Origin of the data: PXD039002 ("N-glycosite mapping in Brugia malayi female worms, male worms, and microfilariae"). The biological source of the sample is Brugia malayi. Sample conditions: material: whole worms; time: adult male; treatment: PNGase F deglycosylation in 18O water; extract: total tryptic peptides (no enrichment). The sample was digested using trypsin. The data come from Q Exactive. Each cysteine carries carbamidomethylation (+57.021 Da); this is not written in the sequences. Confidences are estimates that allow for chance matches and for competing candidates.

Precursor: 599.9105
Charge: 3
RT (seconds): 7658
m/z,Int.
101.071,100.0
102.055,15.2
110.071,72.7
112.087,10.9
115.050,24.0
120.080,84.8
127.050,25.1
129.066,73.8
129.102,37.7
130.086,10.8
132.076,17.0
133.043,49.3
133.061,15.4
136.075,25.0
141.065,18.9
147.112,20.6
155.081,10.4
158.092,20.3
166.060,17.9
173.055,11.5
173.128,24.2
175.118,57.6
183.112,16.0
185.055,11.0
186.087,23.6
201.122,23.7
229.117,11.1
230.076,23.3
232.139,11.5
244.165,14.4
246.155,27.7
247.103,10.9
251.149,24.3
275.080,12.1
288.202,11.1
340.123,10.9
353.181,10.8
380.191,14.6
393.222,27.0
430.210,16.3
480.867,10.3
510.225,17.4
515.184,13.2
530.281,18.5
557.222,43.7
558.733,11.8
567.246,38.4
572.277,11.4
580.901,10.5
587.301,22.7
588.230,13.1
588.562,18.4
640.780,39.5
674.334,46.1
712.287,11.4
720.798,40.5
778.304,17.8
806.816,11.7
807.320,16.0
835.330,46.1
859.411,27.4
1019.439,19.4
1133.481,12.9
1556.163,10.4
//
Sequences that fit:
#1 GAGGDCFNCGQSGHFAR (confidence 0.99)
Elemental formula: C72H104N26O25S2 | Calculated monoisotopic mass: 1796.7107 Da | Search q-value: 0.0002 | Protein: Bm4910 (Bm4910, A0A0K0JGP5) | Protein positions: 33-49 | Protein's organism: Brugia malayi | Observed mass: 1796.710 Da | Residues the ladder does not order: G10-Q11
Peak assignments:
101.07  a2+
110.07  immonium H
112.09  immonium R-NH3
115.05  int(GG)
120.08  immonium F
129.07  b2+
133.04  immonium C(cam)
158.09  a3+
173.06  int(GD)
175.12  y1+
186.09  b3+
230.08  int(GGD)
246.16  y2+
275.08  int(NC)
340.12  b5-H2O+
393.22  y3+
430.21  y8++
510.23  y9++
530.28  y4+
557.22  y15+++
558.73  y10-NH3++
567.25  y10++
580.90  y16+++
587.30  y5+
640.78  y11++
674.33  y6+
712.29  y12-NH3++
720.80  y12++
778.30  y13++
806.82  y14++
807.32  y14++ isotope
835.33  y15++
859.41  y8+
1019.44  y9+
1133.48  y10+